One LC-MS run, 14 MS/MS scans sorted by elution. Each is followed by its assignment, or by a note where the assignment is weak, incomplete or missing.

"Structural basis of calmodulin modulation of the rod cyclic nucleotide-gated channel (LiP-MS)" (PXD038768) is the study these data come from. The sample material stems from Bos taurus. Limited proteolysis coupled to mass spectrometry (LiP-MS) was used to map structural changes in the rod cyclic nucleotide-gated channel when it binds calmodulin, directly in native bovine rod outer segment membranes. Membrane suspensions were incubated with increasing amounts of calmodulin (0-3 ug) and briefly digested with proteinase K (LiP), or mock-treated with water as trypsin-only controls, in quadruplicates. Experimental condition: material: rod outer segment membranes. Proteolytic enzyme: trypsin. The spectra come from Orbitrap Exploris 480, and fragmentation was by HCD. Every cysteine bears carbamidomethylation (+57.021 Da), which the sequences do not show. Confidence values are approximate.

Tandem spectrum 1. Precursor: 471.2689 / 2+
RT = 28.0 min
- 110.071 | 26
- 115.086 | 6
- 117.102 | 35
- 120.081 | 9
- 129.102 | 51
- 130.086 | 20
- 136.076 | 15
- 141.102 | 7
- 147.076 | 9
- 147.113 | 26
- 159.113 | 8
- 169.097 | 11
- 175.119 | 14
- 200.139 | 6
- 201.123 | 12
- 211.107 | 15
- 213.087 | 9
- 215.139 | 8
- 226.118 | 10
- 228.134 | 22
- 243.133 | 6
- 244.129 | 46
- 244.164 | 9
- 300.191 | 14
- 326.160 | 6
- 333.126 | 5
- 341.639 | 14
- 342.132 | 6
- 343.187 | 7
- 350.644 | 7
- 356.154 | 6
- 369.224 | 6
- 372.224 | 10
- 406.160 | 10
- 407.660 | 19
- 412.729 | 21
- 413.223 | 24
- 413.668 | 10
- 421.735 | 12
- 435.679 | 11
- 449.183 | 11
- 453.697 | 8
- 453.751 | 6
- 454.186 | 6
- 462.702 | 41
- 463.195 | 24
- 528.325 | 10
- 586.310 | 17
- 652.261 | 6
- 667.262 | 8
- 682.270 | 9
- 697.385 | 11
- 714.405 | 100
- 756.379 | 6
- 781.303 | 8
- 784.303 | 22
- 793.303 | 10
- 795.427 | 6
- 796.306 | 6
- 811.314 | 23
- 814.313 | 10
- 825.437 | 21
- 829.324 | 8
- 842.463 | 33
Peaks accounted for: y1 +K at 147.113, y3 +PQ at 372.224, y4 +R at 528.325, y5 +W at 714.405, y6 +Q at 842.463, y6²⁺ at 421.735, b2 +VQ at 228.134, b6 at 795.427, y1-H2O at 129.102, y1-NH3 at 130.086, y6-NH3 at 825.437, y6-NH3²⁺ at 413.223, b2-NH3 at 211.107, a2 at 200.139
What it could be:
1) VQWRPQK: 0.90
PTMs: none
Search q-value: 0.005
Neutral mass: 940.523 Da
Residues the ladder does not order: P5-Q6

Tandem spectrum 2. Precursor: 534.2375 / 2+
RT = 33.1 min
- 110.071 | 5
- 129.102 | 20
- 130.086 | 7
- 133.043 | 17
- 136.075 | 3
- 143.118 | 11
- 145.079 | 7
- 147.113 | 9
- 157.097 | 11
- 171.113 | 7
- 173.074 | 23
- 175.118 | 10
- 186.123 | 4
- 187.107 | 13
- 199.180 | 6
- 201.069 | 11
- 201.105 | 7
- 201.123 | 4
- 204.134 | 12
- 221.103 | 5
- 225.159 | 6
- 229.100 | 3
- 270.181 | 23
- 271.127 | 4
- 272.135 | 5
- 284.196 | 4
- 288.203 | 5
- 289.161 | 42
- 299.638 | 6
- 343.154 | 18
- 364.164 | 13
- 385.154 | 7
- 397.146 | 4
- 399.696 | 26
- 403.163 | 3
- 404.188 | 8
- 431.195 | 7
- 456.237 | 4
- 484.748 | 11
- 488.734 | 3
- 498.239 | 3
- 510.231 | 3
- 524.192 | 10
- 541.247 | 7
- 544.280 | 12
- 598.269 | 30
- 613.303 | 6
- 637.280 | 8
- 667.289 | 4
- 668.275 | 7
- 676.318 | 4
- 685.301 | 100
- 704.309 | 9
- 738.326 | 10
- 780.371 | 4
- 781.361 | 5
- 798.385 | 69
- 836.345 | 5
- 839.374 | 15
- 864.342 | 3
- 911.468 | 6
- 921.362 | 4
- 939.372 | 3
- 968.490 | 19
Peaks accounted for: none made
What it could be: no confident match
Neutral mass: 1066.460 Da
Some peaks fit a peptide that may have been co-isolated: VGILSGHDNR (2+), giving b2 at 157.097, y1 at 175.118, b3 at 270.181, y2 at 289.161, y3 at 404.188, y4 at 541.247, y5 at 598.269, y6 at 685.301, y7 at 798.385, y8 at 911.468, y9 at 968.490

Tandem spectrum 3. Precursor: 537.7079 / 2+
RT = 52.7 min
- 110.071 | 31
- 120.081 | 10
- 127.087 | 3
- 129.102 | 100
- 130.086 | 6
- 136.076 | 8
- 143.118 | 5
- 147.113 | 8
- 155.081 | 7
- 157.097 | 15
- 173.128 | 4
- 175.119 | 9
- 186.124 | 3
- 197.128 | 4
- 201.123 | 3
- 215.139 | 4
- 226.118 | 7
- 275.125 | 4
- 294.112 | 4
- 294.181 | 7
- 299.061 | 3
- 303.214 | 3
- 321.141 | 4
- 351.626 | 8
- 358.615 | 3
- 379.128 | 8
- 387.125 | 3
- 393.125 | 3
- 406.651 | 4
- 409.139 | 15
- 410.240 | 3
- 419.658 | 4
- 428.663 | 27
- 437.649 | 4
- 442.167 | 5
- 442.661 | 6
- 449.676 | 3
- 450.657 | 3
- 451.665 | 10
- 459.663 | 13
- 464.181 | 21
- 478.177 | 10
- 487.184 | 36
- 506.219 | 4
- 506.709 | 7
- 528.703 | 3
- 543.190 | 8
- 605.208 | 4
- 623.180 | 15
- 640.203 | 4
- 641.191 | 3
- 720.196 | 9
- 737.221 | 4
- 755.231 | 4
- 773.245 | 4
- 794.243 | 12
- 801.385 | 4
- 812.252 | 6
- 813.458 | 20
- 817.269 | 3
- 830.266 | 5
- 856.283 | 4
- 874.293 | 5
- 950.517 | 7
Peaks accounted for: none made
What it could be: unknown
Neutral mass: 1073.401 Da

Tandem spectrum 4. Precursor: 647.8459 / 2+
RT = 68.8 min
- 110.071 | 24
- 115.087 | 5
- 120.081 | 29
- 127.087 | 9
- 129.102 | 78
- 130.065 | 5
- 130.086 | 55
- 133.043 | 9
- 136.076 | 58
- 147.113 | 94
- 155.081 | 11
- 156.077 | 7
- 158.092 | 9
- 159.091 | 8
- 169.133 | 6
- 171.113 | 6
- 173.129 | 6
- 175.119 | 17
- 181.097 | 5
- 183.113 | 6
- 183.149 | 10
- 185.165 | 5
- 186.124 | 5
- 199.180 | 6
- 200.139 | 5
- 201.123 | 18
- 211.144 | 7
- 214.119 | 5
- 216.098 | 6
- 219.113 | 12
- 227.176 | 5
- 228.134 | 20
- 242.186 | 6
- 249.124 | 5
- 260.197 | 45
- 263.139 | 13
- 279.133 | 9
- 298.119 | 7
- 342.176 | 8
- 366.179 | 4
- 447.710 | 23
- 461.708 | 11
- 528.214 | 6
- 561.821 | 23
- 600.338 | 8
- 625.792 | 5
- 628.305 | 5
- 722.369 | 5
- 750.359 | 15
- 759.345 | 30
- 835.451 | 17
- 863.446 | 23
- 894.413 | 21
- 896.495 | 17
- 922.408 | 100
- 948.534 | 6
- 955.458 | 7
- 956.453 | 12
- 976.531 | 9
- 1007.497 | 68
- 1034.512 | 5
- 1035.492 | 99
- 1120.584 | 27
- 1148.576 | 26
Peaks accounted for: y1 +K at 147.113, y2 +I at 260.197, y9²⁺ at 561.821, b6 at 628.305, b7 +M at 759.345, b8 +Y at 922.408, b8²⁺ at 461.708, b9 +I at 1035.492, b10 +I at 1148.576, y1-H2O at 129.102, y1-NH3 at 130.086, y2-H2O at 242.186, a8 at 894.413, a9 at 1007.497, a10 at 1120.584, int(IG) at 171.113, int(II-CO) at 199.180, int(II) at 227.176, imm(Y) at 136.076
What it could be:
1) GDIGREMYIIK: 0.95
PTMs: none
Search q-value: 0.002
Neutral mass: 1293.677 Da
Residues the ladder does not order: G1-D2, I3-E6

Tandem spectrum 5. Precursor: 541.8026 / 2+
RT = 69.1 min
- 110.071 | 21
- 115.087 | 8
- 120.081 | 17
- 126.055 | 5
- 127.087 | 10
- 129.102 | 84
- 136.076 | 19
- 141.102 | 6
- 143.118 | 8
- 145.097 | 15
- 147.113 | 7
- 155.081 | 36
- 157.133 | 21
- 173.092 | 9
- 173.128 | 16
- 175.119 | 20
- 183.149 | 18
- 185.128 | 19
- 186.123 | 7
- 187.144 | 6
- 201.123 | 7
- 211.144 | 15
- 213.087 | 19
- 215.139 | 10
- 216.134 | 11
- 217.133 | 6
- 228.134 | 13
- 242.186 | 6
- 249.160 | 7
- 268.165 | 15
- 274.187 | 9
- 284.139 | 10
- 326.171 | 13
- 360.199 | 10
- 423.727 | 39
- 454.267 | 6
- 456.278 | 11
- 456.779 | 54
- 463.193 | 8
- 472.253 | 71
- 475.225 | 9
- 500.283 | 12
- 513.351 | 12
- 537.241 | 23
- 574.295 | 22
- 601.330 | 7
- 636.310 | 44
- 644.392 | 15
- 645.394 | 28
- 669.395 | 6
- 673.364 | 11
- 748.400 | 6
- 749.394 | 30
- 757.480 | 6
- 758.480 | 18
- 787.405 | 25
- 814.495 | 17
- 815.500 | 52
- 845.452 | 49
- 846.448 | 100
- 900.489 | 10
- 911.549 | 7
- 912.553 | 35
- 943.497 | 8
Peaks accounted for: none made
What it could be: unidentified
Neutral mass: 1081.591 Da

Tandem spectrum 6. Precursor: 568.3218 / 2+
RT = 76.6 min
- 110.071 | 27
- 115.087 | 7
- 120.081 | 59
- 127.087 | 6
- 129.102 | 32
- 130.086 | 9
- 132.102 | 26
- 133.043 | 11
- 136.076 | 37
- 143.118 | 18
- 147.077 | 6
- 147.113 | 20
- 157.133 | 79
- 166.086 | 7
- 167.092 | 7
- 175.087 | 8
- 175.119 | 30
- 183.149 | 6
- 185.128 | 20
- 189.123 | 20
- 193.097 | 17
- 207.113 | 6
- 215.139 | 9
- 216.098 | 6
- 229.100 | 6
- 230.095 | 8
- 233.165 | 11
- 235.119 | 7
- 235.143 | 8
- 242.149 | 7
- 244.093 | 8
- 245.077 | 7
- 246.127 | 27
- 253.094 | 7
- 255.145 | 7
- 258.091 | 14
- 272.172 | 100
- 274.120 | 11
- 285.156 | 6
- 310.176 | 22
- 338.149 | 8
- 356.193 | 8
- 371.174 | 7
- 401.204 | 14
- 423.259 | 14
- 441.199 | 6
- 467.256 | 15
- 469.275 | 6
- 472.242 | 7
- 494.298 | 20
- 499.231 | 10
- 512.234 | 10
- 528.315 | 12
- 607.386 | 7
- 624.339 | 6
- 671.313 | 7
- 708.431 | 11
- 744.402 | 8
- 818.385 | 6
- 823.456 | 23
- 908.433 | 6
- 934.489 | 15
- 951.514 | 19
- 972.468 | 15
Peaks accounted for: y1 +K at 147.113, y2 +Y at 310.176, y3 +L at 423.259, y4 +A at 494.298, y5 +L at 607.386, y8 +NTE at 951.514, b2 +AL at 185.128, y1-H2O at 129.102, y1-NH3 at 130.086, y8-NH3 at 934.489, y8-H2O²⁺ at 467.256, b5-NH3 at 512.234, b6-H2O at 624.339, a2 at 157.133, imm(Y) at 136.076
What it could be:
1) ALNTELALYK: 0.95
PTMs: none
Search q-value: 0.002
Neutral mass: 1134.629 Da
Residues the ladder does not order: A1-L2, N3-E5

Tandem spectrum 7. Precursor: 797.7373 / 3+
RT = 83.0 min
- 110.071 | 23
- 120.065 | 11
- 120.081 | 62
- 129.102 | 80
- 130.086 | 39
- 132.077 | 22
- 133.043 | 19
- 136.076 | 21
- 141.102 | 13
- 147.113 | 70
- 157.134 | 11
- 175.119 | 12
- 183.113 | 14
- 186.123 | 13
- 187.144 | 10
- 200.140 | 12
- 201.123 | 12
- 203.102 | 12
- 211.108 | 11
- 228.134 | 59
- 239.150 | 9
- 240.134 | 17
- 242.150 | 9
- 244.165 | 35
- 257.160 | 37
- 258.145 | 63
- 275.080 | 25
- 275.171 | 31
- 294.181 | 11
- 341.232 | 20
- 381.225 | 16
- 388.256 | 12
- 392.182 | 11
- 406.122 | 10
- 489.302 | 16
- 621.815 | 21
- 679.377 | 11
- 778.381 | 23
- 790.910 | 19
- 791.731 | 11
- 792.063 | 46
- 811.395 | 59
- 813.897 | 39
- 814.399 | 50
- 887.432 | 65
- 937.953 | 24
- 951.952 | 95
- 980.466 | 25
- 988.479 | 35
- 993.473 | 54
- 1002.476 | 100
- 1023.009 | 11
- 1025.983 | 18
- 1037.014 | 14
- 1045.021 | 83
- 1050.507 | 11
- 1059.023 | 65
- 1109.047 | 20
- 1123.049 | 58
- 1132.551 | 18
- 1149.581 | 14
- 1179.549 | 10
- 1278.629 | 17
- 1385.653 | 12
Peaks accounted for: none made
What it could be: unidentified
Neutral mass: 2390.190 Da

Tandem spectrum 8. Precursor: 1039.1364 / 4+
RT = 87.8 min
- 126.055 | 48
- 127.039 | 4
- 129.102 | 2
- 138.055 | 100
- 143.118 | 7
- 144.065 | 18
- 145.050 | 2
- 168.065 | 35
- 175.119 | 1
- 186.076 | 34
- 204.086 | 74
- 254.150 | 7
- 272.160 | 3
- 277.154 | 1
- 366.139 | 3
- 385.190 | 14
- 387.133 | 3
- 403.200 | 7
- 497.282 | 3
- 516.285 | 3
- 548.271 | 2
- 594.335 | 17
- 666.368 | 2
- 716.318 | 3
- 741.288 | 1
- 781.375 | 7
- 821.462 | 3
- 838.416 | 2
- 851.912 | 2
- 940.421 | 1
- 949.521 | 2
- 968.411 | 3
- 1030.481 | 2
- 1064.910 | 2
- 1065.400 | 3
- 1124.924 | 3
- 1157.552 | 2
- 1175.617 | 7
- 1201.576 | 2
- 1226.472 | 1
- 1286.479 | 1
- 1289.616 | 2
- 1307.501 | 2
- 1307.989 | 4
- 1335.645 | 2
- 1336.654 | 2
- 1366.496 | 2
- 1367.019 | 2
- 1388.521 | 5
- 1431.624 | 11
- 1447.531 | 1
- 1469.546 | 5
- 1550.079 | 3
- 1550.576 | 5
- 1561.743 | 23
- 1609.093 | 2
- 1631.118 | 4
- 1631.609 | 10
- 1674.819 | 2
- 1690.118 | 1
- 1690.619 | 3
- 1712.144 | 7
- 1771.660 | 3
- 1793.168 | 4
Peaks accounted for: none made
What it could be: no confident match
Neutral mass: 4152.516 Da

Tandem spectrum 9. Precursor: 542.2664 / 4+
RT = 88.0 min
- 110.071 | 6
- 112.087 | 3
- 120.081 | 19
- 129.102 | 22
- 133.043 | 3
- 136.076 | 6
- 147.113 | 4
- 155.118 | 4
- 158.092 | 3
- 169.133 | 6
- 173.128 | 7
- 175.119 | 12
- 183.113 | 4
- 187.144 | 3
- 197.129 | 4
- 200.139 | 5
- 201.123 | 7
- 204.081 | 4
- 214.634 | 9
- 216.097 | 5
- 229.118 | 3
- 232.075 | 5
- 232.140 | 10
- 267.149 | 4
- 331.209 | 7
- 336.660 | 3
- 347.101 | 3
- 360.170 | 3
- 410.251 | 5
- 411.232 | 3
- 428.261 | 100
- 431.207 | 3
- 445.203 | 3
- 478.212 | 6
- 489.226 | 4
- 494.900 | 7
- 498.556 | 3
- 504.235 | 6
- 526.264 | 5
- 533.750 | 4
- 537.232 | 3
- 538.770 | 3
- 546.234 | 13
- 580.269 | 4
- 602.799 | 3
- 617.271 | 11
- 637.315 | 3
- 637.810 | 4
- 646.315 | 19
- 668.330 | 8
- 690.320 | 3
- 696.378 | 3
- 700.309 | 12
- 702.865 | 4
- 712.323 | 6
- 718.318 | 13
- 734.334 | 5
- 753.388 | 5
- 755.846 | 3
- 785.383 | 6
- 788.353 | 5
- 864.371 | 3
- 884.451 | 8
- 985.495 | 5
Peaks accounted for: none made
What it could be: unidentified
Neutral mass: 2165.036 Da

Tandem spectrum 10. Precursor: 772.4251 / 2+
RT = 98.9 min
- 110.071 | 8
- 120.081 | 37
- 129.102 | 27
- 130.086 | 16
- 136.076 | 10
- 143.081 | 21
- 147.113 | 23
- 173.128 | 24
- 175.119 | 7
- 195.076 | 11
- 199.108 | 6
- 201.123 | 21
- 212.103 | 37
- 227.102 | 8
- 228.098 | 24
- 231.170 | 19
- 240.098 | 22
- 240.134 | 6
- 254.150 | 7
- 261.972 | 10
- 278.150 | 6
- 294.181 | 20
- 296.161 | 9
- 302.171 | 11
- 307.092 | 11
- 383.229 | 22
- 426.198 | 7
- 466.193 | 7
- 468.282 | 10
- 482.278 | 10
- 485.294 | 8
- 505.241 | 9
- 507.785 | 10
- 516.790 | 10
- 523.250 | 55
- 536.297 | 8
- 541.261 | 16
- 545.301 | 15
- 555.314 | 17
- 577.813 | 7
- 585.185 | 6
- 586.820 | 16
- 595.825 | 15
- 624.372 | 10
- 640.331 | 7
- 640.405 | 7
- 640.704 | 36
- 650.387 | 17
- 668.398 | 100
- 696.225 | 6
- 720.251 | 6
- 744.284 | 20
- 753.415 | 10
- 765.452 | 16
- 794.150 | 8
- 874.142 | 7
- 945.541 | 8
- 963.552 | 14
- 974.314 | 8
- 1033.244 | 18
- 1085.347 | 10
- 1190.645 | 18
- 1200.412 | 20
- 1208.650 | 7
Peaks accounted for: none made
What it could be: not identified
Neutral mass: 1542.836 Da

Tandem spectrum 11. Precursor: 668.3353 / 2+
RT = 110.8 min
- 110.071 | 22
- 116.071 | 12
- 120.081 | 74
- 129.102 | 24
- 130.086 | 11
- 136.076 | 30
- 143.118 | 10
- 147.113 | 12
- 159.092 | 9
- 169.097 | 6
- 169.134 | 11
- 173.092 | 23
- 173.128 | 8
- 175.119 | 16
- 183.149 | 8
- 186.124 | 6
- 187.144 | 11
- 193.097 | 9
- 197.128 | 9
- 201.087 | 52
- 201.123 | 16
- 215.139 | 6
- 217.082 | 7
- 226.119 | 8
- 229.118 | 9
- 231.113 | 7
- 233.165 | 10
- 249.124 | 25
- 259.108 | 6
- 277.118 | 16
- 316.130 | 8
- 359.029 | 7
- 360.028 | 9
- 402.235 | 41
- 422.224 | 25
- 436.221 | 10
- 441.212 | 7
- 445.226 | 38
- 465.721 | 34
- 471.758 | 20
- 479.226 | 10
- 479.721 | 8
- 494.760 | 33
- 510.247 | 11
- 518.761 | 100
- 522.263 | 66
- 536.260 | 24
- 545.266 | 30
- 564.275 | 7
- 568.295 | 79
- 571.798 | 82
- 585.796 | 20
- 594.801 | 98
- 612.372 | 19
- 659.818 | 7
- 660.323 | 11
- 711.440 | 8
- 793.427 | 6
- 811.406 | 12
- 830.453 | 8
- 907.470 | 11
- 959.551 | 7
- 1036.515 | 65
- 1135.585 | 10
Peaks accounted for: none made
What it could be: not identified
Neutral mass: 1334.656 Da

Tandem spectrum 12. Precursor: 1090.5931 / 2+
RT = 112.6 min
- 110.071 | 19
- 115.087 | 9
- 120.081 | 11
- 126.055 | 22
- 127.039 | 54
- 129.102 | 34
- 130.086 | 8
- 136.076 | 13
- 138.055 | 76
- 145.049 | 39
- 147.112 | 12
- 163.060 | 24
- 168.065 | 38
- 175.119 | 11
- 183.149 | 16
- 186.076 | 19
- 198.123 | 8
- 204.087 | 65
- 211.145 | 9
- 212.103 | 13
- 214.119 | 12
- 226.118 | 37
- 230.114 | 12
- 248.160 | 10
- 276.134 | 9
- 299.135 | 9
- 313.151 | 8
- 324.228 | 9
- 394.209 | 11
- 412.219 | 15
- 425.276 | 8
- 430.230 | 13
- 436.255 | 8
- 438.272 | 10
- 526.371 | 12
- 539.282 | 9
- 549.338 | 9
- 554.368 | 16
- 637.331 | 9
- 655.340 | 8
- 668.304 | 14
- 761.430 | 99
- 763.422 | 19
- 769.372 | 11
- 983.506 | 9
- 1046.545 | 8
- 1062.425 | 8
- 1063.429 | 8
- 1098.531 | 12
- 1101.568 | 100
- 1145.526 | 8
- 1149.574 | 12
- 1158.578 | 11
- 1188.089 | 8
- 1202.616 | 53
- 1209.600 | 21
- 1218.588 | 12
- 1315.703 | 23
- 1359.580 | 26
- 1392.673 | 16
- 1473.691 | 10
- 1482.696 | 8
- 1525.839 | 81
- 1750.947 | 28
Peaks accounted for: y1 +R at 175.119, y7 at 761.430, y10 +PQD at 1101.568, y11 +T at 1202.616, y12 +L at 1315.703, y14 +PL at 1525.839, y14²⁺ at 763.422, y16 +PQ at 1750.947, b3 +AGT at 230.114, b5 +LS at 430.230, b7 +PQ at 655.340, b3-H2O at 212.103, b5-H2O at 412.219, b7-H2O at 637.331, int(SPQ) at 313.151, int(PLL) at 324.228, int(PLLT) at 425.276, int(PQPL) at 436.255, int(PQPLL) at 549.338, imm(F) at 120.081
What it could be:
1) AGTLSPQPLLTPQDPAALSFR: 0.90
PTMs: none
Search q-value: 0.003
Neutral mass: 2179.172 Da
Residues the ladder does not order: A1-T3, L4-S5, P6-Q7, P8-L9, P12-D14, P15-F20
Probably mixed in: KIVNVPNTEEDEHFCDFVDTLTEYQTK (3+), giving y1 at 147.112, y2 at 248.160, y4 at 539.282, b5 at 554.368, y6 at 769.372, y8 at 983.506, y9 at 1098.531

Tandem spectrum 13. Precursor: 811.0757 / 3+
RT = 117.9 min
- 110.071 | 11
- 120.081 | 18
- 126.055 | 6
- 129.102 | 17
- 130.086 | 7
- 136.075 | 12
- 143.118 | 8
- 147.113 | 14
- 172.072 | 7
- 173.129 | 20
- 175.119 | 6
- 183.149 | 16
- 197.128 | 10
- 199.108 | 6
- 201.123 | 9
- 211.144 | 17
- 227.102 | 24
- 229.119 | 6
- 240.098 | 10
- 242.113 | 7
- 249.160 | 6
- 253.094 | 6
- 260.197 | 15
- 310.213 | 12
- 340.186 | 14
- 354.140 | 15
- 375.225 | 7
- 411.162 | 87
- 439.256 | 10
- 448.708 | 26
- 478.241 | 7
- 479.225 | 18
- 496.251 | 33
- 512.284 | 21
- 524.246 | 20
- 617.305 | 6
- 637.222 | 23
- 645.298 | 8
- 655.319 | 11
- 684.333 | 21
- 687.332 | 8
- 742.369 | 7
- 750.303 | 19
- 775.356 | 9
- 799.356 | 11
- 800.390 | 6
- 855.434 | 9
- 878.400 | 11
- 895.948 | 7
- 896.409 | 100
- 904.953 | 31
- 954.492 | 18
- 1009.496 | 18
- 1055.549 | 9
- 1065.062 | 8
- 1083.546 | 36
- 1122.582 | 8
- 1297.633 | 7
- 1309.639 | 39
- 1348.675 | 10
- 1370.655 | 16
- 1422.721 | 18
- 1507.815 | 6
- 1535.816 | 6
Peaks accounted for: none made
What it could be: none found
Neutral mass: 2430.205 Da

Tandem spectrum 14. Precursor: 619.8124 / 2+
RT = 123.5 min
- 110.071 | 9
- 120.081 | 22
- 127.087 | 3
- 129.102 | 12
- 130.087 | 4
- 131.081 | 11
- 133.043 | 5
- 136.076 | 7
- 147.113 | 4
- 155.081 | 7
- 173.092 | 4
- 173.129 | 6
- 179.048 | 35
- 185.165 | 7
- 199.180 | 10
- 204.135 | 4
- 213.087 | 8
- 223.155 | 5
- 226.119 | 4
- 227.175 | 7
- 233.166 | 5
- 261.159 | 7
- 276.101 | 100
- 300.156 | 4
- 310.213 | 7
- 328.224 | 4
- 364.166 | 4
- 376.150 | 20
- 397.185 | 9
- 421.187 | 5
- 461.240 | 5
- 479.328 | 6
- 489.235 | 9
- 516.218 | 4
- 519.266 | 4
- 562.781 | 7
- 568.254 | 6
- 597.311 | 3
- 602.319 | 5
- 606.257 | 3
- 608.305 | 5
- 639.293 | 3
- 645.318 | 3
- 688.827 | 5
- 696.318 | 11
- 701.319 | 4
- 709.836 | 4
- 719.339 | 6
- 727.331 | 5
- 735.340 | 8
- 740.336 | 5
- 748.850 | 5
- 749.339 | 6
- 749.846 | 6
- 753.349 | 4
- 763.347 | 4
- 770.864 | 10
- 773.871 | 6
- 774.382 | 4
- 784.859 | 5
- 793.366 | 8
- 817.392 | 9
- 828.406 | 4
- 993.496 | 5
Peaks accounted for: none made
What it could be: no reliable match
Neutral mass: 1237.610 Da